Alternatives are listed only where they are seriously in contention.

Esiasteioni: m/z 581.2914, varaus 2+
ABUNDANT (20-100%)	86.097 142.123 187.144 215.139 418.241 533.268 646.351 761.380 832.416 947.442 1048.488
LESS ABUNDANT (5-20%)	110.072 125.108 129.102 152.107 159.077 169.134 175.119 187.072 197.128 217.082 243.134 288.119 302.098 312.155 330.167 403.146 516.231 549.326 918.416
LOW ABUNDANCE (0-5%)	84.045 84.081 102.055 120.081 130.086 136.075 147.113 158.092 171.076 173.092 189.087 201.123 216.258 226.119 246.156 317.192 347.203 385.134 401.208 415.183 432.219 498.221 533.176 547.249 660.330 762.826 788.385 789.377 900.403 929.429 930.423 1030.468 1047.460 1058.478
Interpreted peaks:
y1: 175.119
y2: 246.156
y3: 347.203
y4: 418.241
y5: 533.268
y6: 646.351
y7: 761.380
y8: 832.416
y9: 947.442
y10: 1048.488
b2: 215.139
b3: 330.167
b5: 516.231
y1-NH3: 158.092
y9-H2O: 929.429
y9-NH3: 930.423
b2-H2O: 197.128
b3-H2O: 312.155
b5-H2O: 498.221
a2: 187.144
internal-DA-CO: 159.077
internal-AT: 173.092
internal-DA: 187.072
internal-TD-CO: 189.087
internal-TD: 217.082
internal-TDA: 288.119
internal-DAD: 302.098
internal-TDAD: 403.146
internal-DADI: 415.183
Imm-L/I: 86.097
ID: LTDADIDATAR (99%)
Calculated mass: 1160.5673 Da
Mass error: +0.8 ppm
Explained intensity: 79%
Backbone bonds with an ion: 10 of 10
Measured neutral mass: 1160.568 Da
Residues the ladder does not order: none

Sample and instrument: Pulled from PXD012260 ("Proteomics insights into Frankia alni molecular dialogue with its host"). The sample originates from Frankia alni ACN14a. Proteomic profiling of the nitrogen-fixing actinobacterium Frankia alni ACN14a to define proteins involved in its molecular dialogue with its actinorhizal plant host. Recorded for this sample: strain: ACN14a. Proteolysis: trypsin. Instrument | Q Exactive.